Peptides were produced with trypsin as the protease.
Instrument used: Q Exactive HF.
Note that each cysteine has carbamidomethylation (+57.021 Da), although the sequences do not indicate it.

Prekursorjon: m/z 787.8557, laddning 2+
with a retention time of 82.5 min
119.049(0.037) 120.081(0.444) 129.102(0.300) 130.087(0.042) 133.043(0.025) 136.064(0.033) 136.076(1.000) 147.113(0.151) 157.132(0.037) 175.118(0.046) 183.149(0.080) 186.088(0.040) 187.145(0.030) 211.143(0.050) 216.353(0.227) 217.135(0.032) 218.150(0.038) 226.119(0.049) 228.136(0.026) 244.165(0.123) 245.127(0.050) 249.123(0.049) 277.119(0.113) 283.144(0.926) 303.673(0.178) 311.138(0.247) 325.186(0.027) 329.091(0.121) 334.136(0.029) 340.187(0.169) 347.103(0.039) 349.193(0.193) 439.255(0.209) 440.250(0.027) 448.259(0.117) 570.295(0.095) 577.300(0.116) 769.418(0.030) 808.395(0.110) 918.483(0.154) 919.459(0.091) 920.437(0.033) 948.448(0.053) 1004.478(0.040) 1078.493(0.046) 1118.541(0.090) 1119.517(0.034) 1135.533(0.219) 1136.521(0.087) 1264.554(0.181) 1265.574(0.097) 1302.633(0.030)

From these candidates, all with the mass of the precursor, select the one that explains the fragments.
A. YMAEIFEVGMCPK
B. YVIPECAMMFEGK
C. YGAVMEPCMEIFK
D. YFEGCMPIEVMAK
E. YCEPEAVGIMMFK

Option D, YFEGCMPIEVMAK. Matched b and y ions per candidate: 2 for A, 1 for B, 1 for C, 10 for D and 1 for E.

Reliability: high, 99%
Interpreted peaks: 120.081: imm F, 129.102: y1-H2O, 130.087: y1-NH3, 133.043: imm C(cam), 136.076: imm Y, 147.113: y1, 183.149: PI-CO internal, 211.143: PI internal, 218.150: y2, 249.123: FE-CO internal, 277.119: FE internal, 283.144: a2, 311.138: b2, 329.091: EGC-H2O internal, 340.187: PIE internal, 347.103: EGC internal, 349.193: y3, 439.255: PIEV internal, 448.259: y4, 570.295: PIEVM internal, 577.300: y5, 769.418: y7-H2O, 918.483: y8, 1078.493: y9, 1135.533: y10, 1264.554: y11